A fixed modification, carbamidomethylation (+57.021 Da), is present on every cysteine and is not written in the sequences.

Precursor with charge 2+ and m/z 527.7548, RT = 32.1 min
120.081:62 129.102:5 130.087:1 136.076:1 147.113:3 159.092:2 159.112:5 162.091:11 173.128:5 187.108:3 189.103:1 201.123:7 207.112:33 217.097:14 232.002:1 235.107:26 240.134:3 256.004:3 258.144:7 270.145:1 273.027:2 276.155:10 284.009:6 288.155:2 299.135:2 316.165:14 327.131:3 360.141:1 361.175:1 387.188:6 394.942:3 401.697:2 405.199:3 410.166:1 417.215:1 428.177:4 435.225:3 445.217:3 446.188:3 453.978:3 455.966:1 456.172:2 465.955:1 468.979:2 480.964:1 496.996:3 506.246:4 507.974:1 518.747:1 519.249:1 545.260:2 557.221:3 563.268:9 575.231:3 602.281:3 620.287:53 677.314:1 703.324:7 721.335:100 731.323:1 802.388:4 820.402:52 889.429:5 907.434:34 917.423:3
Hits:
1) FSVTGGTEEK	0.99
Elemental formula: C45H71N11O18 | Mass error: -2.7 ppm | Share of listed intensity explained: 87% | Cleavages seen: 9 of 9 | Protein's organism: Homo sapiens | Precursor neutral mass: 1053.495 Da | Order not shown by the fragments: none
Peak labels: 120.08 -> F immonium; 129.10 -> y1-H2O; 130.09 -> y1-NH3; 147.11 -> y1; 159.11 -> int SV-CO; 173.13 -> int VT-CO; 187.11 -> int SV; 201.12 -> int VT; 207.11 -> a2; 217.10 -> b2-H2O; 235.11 -> b2; 258.14 -> y2-H2O; 270.15 -> int SVT-H2O; 276.16 -> y2; 288.16 -> int SVT; 316.17 -> b3-H2O; 360.14 -> int TEE; 361.18 -> y7(2+); 387.19 -> y3-H2O; 401.70 -> y8-H2O(2+); 405.20 -> y3; 417.22 -> b4-H2O; 435.23 -> b4; 445.22 -> y9-H2O(2+); 506.25 -> y4; 518.75 -> parent-H2O(2+); 519.25 -> parent-NH3(2+); 545.26 -> y5-H2O; 563.27 -> y5; 602.28 -> y6-H2O; 620.29 -> y6; 703.32 -> y7-H2O; 721.34 -> y7; 802.39 -> y8-H2O; 820.40 -> y8; 889.43 -> y9-H2O; 907.43 -> y9

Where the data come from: Biological source: Homo sapiens. Peptide fragmentation: HCD.